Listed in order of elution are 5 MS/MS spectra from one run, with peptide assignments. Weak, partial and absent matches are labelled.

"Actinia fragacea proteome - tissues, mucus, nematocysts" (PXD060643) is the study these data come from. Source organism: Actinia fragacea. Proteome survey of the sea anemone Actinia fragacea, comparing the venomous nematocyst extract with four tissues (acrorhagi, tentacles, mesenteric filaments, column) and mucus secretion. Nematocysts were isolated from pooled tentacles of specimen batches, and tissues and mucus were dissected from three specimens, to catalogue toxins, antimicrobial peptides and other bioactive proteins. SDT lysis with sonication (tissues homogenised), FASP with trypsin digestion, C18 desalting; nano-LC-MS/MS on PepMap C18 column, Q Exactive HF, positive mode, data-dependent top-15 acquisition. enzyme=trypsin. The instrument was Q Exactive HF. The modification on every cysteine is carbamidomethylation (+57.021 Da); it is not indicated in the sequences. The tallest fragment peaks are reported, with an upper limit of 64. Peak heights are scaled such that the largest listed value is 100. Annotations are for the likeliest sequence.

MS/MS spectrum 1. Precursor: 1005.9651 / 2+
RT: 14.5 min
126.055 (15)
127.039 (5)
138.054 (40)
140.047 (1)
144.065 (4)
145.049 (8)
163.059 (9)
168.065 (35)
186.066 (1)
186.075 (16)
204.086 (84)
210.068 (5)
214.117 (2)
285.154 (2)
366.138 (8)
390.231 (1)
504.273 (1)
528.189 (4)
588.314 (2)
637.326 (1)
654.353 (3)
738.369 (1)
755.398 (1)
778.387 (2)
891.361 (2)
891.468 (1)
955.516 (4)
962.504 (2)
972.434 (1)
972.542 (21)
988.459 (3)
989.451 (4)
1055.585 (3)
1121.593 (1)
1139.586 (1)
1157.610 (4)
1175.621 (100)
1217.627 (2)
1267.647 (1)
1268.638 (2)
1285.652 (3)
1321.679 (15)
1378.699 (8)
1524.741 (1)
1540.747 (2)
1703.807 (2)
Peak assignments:
Y1 1175.621
HexNAc oxonium 204.086
HexNAc fragment oxonium 138.054
HexNAc-2H2O oxonium 168.065
Y0 972.542
HexNAc-H2O oxonium 186.075
Y1+Fuc 1321.679
HexHexNAc oxonium 366.138
Y2 1378.699
Hex2HexNAc oxonium 528.189
HexNAc fragment oxonium 144.065
b7 654.353
b3 285.154
b2 214.117
Y1 2+ 588.314
Y3 1540.747
b8 755.398
y4 390.231
b7-NH3 637.326
b8-NH3 738.369
Y2+Fuc 1524.741
y5 504.273
Candidates:
- VNALAN(+1038.38)ATAK, high, 90%
Share of listed intensity explained: 81%
Residues whose order the peaks leave open: V1-N2, L4-A5, A9-K10

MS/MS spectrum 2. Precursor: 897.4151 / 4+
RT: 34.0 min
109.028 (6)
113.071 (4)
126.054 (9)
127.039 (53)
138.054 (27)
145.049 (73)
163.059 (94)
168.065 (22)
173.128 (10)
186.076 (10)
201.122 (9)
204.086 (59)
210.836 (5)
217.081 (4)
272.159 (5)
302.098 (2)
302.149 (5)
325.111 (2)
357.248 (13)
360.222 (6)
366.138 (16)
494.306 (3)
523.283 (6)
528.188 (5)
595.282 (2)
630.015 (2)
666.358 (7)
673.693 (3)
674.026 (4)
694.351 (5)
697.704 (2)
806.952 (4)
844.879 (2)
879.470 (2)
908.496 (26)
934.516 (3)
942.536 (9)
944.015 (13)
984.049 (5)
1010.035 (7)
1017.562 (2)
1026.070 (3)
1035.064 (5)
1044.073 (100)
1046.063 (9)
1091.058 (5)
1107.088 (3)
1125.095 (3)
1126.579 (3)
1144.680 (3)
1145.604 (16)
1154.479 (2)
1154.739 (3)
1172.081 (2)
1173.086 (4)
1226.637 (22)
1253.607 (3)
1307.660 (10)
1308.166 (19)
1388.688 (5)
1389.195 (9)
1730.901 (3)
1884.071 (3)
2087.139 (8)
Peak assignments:
Y1 2+ 1044.073
HexNAc oxonium 204.086
HexNAc fragment oxonium 138.054
HexNAc-2H2O oxonium 168.065
Y3 2+ 1226.637
Y4 2+ M+1 1308.166
HexHexNAc oxonium 366.138
Y2 2+ 1145.604
y3 357.248
Y4 2+ 1307.660
a2 173.128
HexNAc-H2O oxonium 186.076
Y0 2+ 942.536
b2 201.122
Y5 2+ M+1 1389.195
Y1 2087.139
b3 272.159
Y5 2+ 1388.688
Hex2HexNAc oxonium 528.188
y15 2+ 806.952
y10 1144.680
y4 494.306
Y0 1884.071
Candidates:
- SIAPGTN(+1702.58)VSHSIILHPLK, high, 90%
Share of listed intensity explained: 49%
Residues whose order the peaks leave open: S1-I2, P4-V8, S9-L14, P16-K18

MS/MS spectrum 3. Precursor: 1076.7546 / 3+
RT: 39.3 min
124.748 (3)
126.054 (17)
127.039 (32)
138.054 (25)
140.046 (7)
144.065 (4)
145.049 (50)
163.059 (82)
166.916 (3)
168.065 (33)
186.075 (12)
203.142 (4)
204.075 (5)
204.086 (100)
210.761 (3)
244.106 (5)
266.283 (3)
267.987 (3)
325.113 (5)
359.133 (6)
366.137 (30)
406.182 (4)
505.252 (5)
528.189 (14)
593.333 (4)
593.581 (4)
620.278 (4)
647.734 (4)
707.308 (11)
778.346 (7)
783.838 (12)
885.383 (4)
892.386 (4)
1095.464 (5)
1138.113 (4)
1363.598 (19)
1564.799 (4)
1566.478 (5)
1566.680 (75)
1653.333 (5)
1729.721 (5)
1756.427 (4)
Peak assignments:
HexNAc oxonium 204.086
Y1 1566.680
HexNAc-2H2O oxonium 168.065
HexHexNAc oxonium 366.137
HexNAc fragment oxonium 138.054
Y0 1363.598
Hex2HexNAc oxonium 528.189
HexNAc-H2O oxonium 186.075
Y1 2+ 783.838
y6 707.308
y7 778.346
b3 359.133
y4 505.252
b2 244.106
HexNAc fragment oxonium 144.065
Y2 2+ 885.383
y3 406.182
y5 620.278
y8 892.386
Candidates:
- GWDIN(+1864.63)ASDVACR, high, 90%
Share of listed intensity explained: 59%
Residues whose order the peaks leave open: G1-W2, A10-R12

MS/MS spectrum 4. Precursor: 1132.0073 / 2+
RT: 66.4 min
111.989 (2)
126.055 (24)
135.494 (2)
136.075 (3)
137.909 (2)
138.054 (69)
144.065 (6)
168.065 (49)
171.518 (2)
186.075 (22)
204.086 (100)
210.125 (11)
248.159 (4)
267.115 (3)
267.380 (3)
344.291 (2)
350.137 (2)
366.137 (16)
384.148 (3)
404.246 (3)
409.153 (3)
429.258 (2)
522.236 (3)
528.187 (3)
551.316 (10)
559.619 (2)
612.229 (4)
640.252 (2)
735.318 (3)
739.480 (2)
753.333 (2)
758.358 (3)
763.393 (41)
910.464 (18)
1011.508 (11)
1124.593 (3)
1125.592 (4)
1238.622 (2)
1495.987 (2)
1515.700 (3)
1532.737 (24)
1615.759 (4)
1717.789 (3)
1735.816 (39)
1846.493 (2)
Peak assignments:
HexNAc oxonium 204.086
HexNAc fragment oxonium 138.054
HexNAc-2H2O oxonium 168.065
y7 763.393
Y1 1735.816
Y0 1532.737
HexNAc-H2O oxonium 186.075
y8 910.464
HexHexNAc oxonium 366.137
y9 1011.508
y5 551.316
HexNAc fragment oxonium 144.065
y2 248.159
y10 M+1 1125.592
b4 522.236
b3 409.153
Y immonium 136.075
Hex2HexNAc oxonium 528.187
y10 1124.593
y4 404.246
a2 267.115
Candidates:
- YMN(+730.26)LTFPDFGVTK, high, 90%
Share of listed intensity explained: 83%
Residues whose order the peaks leave open: Y1-N3, P7-D8, G10-V11, T12-K13

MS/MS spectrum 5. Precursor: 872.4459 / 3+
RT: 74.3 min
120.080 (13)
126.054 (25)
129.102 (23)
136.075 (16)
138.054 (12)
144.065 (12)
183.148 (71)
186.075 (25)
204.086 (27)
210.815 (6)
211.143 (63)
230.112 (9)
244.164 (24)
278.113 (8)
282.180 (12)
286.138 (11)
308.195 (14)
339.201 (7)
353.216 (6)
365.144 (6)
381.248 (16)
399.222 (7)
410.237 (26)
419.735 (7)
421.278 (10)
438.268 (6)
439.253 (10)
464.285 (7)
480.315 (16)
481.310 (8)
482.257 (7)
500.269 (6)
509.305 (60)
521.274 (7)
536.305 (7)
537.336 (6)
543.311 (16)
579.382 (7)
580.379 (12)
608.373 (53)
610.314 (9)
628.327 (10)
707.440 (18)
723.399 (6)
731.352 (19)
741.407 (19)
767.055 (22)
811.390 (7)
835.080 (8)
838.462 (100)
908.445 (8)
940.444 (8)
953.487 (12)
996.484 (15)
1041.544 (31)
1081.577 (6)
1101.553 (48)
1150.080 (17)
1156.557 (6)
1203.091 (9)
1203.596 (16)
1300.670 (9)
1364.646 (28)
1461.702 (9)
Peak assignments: none made
Candidates: no confident match